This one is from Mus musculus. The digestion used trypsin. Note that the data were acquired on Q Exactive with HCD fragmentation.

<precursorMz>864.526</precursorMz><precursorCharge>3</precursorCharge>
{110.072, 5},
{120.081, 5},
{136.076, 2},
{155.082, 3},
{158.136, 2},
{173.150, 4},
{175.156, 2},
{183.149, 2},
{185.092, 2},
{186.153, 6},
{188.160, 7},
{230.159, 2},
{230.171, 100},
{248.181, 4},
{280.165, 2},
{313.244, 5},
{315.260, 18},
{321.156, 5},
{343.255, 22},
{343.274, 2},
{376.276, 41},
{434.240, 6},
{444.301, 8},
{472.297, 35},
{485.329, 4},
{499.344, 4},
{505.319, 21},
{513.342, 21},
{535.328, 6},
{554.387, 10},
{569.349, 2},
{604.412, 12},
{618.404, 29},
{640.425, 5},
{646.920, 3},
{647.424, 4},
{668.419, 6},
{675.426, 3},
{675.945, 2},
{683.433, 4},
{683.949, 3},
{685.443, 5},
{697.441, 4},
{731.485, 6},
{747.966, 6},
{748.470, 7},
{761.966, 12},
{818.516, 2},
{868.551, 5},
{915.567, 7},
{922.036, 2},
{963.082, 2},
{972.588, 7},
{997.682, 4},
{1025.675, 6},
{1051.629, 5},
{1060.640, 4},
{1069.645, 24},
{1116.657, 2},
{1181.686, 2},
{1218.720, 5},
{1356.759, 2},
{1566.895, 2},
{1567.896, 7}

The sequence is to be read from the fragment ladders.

Neutral precursor mass: 2590.556 Da, from m/z 864.526 at charge 3+.

y ions, from the C-terminus, starting at water plus a proton (19.018):
y1 376.276: +357.258 = K(+229.16)
y2 505.319: +129.043 = E
y3 618.404: +113.085 = L/I
y4 731.485: +113.081 = L/I
y5 818.516: +87.031 = S
y6 915.567: +97.051 = P
y7 972.588: +57.021 = G
y8 1069.645: +97.057 = P
y 1356.759: +287.114 = possibly T + W
y 1566.895: +210.136 = possibly L/I + P
Mass difference, last y ion to MH+: 1024.67 = an unassigned stretch

The b ions, taken from the N-terminus, build up from a proton (1.007):
b1 343.255: +342.248 = L/I with the terminal +229.16
b2 472.297: +129.042 = E
b3 569.349: +97.052 = P
b4 668.419: +99.070 = V
b5 1025.675: +357.256 = K(+229.16)

Combined: (tmt)-LEPVK(tmt)[gap 210.136][gap 287.114]PGPSLLEK(tmt). These steps give only the mass of each gap. Mass does not tell L from I, so L stands for either.

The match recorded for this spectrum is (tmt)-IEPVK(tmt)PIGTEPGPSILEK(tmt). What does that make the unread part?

PI weighs 210.137, for the gap of 210.136.
GTE weighs 287.112, for the gap of 287.114.
The whole peptide comes to 2590.555 Da, against 2590.556 measured.

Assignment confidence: very high
Identified fragments:
* 155.08 = internal-PG
* 185.09 = internal-PS
* 230.17 = cleaved tag
* 315.26 = a1
* 343.26 = b1
* 376.28 = y1
* 444.30 = a2
* 472.30 = b2
* 505.32 = y2
* 513.34 = b5(2+)
* 535.33 = y8(2+)
* 554.39 = internal-PVK(tmt)
* 569.35 = b3
* 618.40 = y3
* 640.43 = a4
* 646.92 = b8(2+)
* 647.42 = b8(2+)+i
* 668.42 = b4
* 683.43 = internal-EPVK(tmt)
* 697.44 = b9(2+)
* 731.49 = y4
* 761.97 = b10(2+)
* 818.52 = y5
* 915.57 = y6
* 922.04 = b14-H2O(2+)
* 972.59 = y7
* 997.68 = a5
* 1025.68 = b5
* 1051.63 = y8-H2O
* 1060.64 = y16(2+)
* 1069.65 = y8
* 1116.66 = y17-NH3(2+)
* 1356.76 = y11
* 1566.90 = y13